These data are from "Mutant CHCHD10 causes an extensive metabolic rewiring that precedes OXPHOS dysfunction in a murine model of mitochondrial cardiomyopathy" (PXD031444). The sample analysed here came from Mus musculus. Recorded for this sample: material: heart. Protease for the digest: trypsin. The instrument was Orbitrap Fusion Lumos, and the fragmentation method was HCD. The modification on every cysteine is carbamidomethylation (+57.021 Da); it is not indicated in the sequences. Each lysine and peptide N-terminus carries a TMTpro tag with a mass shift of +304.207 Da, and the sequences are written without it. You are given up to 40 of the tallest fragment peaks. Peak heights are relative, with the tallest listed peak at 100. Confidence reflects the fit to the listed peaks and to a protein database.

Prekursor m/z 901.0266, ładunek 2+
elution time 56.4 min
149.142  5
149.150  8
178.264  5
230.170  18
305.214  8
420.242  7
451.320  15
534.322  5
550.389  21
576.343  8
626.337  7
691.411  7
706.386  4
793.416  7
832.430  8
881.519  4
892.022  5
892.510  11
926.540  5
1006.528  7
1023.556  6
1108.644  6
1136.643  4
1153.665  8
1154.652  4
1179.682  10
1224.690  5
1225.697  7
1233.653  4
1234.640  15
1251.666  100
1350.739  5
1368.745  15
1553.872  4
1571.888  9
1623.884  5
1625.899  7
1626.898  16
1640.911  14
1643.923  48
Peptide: DRFSVNLDVK (0.99)
PTMs: only the fixed ones
Elemental formula: C68[13C]14H135N17[15N]4O23
Explained intensity: 54%
Bond coverage: 6 of 9
Species: Mus musculus
Observed mass: 1800.039 Da
Order not fixed by the main ion series: F3-N6
Labelled peaks: 451.32 = y1 | 550.39 = y2 | 691.41 = y9++ | 420.24 = b1 | 576.34 = b2 | 1023.56 = b6 | 1136.64 = b7 | 1251.67 = b8 | 626.34 = b8++ | 1350.74 = b9 | 706.39 = b3-NH3 | 793.42 = b4-NH3 | 1006.53 = b6-NH3 | 1233.65 = b8-H2O | 1234.64 = b8-NH3 | 1108.64 = a7 | 892.02 = p-H2O++ | 892.51 = p-NH3++ | 305.21 = whole tag